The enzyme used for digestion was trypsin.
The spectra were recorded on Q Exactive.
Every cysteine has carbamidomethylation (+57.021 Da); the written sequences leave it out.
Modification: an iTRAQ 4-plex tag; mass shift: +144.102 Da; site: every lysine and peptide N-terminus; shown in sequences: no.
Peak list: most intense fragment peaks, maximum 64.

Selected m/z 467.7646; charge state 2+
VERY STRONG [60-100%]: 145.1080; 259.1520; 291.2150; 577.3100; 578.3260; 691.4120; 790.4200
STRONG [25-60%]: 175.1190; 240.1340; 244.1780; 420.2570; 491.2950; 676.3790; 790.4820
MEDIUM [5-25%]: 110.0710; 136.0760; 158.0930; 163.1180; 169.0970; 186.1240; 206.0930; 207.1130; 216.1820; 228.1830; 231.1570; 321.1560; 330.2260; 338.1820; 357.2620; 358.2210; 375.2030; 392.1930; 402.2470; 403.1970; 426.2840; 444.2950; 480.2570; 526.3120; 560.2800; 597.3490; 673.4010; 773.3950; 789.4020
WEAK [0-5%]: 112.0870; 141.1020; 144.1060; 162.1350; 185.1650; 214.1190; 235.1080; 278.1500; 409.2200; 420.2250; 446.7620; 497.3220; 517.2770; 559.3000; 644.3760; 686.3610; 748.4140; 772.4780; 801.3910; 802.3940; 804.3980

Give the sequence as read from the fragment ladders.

Since the precursor at m/z 467.7646 has charge 2+, its neutral mass is 933.515 Da.

y series, read from the C-terminus, beginning at water plus a proton (19.018):
y1 175.1190: +156.1012 = R
y2 338.1820: +163.0630 = Y
y3 409.2200: +71.0380 = A
y4 480.2570: +71.0370 = A
y5 577.3100: +97.0530 = P
y6 676.3790: +99.0690 = V
Delta (MH+ - last y): 258.14 = N with the terminal +144.10

b ions read from the N-terminal end; the starting point is a proton (1.007):
b1 259.1520: +258.1447 = N with the terminal +144.10
b2 358.2210: +99.0690 = V
b4 526.3120: +168.0910 = possibly A + P (order not shown)
b5 597.3490: +71.0370 = A
Mass difference, last b ion to MH+ minus H2O: 319.16 = possibly R + Y (order not shown)

NVPAAYR, calculated mass 933.515 Da, is the peptide that was matched.

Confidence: confident, 99%
Fragment ions: 112.0870 = immonium R-17, 136.0760 = immonium Y, 145.1080 = cleaved tag, 158.0930 = y1-17, 175.1190 = y1, 231.1570 = a1, 240.1340 = int PAA, 259.1520 = b1, 321.1560 = y2-17, 330.2260 = a2, 338.1820 = y2, 358.2210 = b2, 392.1930 = y3-17, 403.1970 = int PAAY, 409.2200 = y3, 480.2570 = y4, 526.3120 = b4, 560.2800 = y5-17, 577.3100 = y5, 597.3490 = b5, 676.3790 = y6